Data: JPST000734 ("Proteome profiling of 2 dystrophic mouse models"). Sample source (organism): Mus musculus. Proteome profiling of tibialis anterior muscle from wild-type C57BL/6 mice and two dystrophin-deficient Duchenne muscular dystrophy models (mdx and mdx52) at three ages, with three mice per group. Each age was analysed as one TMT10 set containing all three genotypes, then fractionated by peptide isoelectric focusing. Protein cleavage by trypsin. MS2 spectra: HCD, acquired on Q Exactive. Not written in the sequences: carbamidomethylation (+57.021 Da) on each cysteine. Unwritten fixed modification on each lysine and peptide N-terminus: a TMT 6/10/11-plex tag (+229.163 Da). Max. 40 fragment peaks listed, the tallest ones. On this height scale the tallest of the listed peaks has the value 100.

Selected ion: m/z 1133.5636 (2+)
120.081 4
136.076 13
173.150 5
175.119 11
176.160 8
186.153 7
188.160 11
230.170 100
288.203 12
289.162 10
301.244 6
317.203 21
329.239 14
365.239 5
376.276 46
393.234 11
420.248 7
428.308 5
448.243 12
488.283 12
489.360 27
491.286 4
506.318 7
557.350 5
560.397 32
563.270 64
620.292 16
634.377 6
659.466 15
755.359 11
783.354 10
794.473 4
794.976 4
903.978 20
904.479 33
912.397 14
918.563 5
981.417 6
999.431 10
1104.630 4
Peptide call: SMDGYESYGECVVALK (confidence 0.99)
Backbone bonds with an ion: 13 of 15
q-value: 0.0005
Source protein: Phosphatidylinositol 3,4,5-trisphosphate 5-phosphatase 2 (Inppl1, Q6P549)
Location: 828-843
Stretches of unproven order: G9-E10, C11-V12
Annotation: immonium Y at 136.076, whole tag at 230.170, b(1) at 317.203, y(1) at 376.276, a(2) at 420.248, b(2) at 448.243, y(2) at 489.360, y(3) at 560.397, b(3) at 563.270, b(4) at 620.292, y(4) at 659.466, a(5) at 755.359, b(5) at 783.354, b(6) at 912.397, y(6) at 918.563, b(7)-H2O at 981.417, b(7) at 999.431, y(8) at 1104.630